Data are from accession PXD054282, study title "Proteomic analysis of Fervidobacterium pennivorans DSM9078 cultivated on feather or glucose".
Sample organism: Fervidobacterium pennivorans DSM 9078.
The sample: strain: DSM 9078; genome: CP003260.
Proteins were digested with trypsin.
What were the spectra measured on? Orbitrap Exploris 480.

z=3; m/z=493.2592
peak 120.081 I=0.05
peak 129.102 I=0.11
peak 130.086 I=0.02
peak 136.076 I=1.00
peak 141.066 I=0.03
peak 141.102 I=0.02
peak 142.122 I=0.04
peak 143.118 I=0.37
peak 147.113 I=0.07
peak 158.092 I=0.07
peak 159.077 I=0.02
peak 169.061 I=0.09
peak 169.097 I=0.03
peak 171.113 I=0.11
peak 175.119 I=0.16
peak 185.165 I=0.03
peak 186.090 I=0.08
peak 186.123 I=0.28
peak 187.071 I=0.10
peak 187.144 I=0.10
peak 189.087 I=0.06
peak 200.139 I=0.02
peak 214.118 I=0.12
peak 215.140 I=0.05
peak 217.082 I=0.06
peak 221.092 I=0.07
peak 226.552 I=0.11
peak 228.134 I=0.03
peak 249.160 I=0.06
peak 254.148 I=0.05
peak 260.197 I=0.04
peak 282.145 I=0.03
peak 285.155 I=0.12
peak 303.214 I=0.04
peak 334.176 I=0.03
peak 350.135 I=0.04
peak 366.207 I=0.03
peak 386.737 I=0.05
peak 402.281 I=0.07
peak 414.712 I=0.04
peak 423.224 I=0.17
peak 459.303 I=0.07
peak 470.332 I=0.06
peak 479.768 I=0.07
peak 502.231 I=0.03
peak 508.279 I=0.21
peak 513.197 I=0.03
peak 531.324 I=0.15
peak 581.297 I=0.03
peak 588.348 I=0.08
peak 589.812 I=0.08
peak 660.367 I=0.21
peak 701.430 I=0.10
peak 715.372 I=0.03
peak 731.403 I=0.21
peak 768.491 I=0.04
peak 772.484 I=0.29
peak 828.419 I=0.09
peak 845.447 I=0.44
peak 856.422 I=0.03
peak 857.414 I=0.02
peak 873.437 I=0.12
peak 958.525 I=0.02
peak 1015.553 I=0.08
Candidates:
* EGLYGINAEEVKR (confident, 99%)
Mods: none
Elemental formula: C64H104N18O22
Calculated monoisotopic mass: 1476.7573 Da
Error: -1.0 ppm
Cleavages seen: 11 of 12
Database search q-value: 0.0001
Protein: Triosephosphate isomerase (tpiA, H9UA75)
Neutral mass: 1476.756 Da
Assigned peaks:
peak 120.081 I=0.05 <unknown>
peak 129.102 I=0.11 <unknown>
peak 130.086 I=0.02 <unknown>
peak 136.076 I=1.00 <imm. Y>
peak 141.066 I=0.03 <unknown>
peak 141.102 I=0.02 <unknown>
peak 142.122 I=0.04 <unknown>
peak 143.118 I=0.37 <internal GL-CO>
peak 147.113 I=0.07 <unknown>
peak 158.092 I=0.07 <y1-NH3>
peak 159.077 I=0.02 <a2>
peak 169.061 I=0.09 <b2-H2O>
peak 169.097 I=0.03 <unknown>
peak 171.113 I=0.11 <internal GL>
peak 175.119 I=0.16 <y1>
peak 185.165 I=0.03 <unknown>
peak 186.090 I=0.08 <unknown>
peak 186.123 I=0.28 <unknown>
peak 187.071 I=0.10 <b2>
peak 187.144 I=0.10 <unknown>
peak 189.087 I=0.06 <unknown>
peak 200.139 I=0.02 <internal IN-CO>
peak 214.118 I=0.12 <unknown>
peak 215.140 I=0.05 <unknown>
peak 217.082 I=0.06 <unknown>
peak 221.092 I=0.07 <internal YG>
peak 226.552 I=0.11 <unknown>
peak 228.134 I=0.03 <internal IN>
peak 249.160 I=0.06 <unknown>
peak 254.148 I=0.05 <unknown>
peak 260.197 I=0.04 <unknown>
peak 282.145 I=0.03 <b3-H2O>
peak 285.155 I=0.12 <internal GIN>
peak 303.214 I=0.04 <y2>
peak 334.176 I=0.03 <internal GLY>
peak 350.135 I=0.04 <unknown>
peak 366.207 I=0.03 <y6++>
peak 386.737 I=0.05 <unknown>
peak 402.281 I=0.07 <y3>
peak 414.712 I=0.04 <y7-NH3++>
peak 423.224 I=0.17 <y7++>
peak 459.303 I=0.07 <unknown>
peak 470.332 I=0.06 <unknown>
peak 479.768 I=0.07 <y8++>
peak 502.231 I=0.03 <b5-H2O>
peak 508.279 I=0.21 <y9++>
peak 513.197 I=0.03 <unknown>
peak 531.324 I=0.15 <y4>
peak 581.297 I=0.03 <y10-NH3++>
peak 588.348 I=0.08 <unknown>
peak 589.812 I=0.08 <y10++>
peak 660.367 I=0.21 <y5>
peak 701.430 I=0.10 <unknown>
peak 715.372 I=0.03 <unknown>
peak 731.403 I=0.21 <y6>
peak 768.491 I=0.04 <unknown>
peak 772.484 I=0.29 <unknown>
peak 828.419 I=0.09 <y7-NH3>
peak 845.447 I=0.44 <y7>
peak 856.422 I=0.03 <unknown>
peak 857.414 I=0.02 <unknown>
peak 873.437 I=0.12 <unknown>
peak 958.525 I=0.02 <y8>
peak 1015.553 I=0.08 <y9>